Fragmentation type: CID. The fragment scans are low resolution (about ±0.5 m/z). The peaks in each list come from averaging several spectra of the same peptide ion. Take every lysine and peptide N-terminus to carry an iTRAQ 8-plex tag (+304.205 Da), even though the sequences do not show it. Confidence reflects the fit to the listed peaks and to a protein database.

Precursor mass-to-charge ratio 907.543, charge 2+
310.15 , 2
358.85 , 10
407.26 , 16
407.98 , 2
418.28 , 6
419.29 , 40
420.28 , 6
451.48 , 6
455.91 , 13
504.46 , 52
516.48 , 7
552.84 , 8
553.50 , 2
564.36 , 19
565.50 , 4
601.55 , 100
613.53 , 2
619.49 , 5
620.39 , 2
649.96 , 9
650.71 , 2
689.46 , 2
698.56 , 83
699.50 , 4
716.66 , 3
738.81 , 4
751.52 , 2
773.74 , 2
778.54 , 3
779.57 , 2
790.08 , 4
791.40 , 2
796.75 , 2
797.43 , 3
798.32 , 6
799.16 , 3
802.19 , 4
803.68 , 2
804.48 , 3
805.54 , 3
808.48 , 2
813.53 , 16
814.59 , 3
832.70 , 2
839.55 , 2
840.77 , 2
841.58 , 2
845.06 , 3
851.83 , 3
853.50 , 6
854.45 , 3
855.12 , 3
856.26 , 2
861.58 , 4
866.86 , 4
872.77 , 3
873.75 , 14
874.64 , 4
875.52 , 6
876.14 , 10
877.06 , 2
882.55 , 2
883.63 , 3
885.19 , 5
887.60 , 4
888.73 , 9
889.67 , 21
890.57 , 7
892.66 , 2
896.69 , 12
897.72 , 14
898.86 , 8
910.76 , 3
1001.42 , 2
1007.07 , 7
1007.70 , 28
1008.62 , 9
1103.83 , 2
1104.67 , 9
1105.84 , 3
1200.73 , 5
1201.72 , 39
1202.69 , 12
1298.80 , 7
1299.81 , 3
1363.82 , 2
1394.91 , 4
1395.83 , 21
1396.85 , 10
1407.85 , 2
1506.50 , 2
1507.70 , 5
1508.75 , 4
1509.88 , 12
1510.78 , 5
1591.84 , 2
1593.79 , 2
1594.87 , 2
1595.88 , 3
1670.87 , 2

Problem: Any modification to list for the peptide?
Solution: Modifications to report: none.

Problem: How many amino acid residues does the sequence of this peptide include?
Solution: Its length is 12 residues.

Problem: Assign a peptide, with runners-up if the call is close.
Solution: NPPPPPPPPPAK
Match confidence: 0.99

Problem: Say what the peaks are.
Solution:
  419.29 b1
  420.28 b1 13C
  455.91 y6^2+
  504.46 y7^2+
  552.84 y8^2+
  601.55 y9^2+
  619.49 y3
  620.39 y3 13C
  649.96 y10^2+
  698.56 y11^2+
  813.53 y5
  814.59 y5 13C
  887.60 b6-NH3
  1007.70 y7
  1008.62 y7 13C
  1104.67 y8
  1105.84 y8 13C
  1201.72 y9
  1202.69 y9 13C
  1298.80 y10
  1299.81 y10 13C
  1363.82 b11
  1395.83 y11
  1396.85 y11 13C

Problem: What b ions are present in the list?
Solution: b1 and b11.

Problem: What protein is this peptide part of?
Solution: NAD(P)H-quinone oxidoreductase subunit S, chloroplastic (ndhS, Q9T0A4), residues 136 to 147.